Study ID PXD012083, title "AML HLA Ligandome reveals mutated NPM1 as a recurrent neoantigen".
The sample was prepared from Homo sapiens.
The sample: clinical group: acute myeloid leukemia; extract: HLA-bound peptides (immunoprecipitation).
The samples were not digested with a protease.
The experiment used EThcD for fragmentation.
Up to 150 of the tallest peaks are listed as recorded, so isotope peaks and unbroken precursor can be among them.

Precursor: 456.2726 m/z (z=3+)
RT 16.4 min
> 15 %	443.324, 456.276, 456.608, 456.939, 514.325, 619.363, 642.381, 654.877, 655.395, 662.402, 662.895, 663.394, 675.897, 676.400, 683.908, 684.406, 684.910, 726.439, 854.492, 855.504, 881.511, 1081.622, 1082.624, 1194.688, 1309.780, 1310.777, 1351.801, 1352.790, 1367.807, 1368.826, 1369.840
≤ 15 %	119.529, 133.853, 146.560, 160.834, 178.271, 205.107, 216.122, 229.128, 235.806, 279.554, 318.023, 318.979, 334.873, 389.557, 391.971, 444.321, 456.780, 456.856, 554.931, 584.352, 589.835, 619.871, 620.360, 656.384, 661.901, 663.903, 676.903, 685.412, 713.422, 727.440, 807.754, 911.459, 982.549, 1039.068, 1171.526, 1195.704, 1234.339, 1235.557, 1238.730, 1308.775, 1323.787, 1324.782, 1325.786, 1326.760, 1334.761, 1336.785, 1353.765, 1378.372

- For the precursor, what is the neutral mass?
  1365.796 Da, the result of (m/z minus 1.00728) times 3.

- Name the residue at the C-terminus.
  Lysine [K].

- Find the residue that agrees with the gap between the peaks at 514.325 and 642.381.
  Measured gap 128.056 versus residue mass 128.059: a match to glutamine (Q).

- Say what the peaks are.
  514.325: z4; 642.381: z5 +Q; 713.422: z6 +A; 1194.688: z10; 443.324: c3 +RLR; 726.439: c6 +DPA; 854.492: c7 +Q; 982.549: c8 +Q; 1081.622: c9 +V; 619.363: c10(2+) +R; 456.276: parent(3+); 683.908: parent(2+); 456.608: parent(3+)+i; 456.939: parent(3+)+2i; 684.406: parent(2+)+i; 684.910: parent(2+)+2i; 685.412: parent(2+)+3i; 727.440: c6+i; 1082.624: c9+i

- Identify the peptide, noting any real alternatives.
  RLRDPAQQVRK [0.99]

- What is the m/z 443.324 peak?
  Ion: c3. m/z: 443.324. Corresponds to the first 3 residues (RLR), charge 1+.

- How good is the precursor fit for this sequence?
  Calculated m/z 456.2724 implies an error of +0.5 ppm.

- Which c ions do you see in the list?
  c3, c6, c7, c8, c9 and c10.

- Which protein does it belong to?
  Condensin complex subunit 1 (NCAPD2, Q15021), residues 1100 to 1110.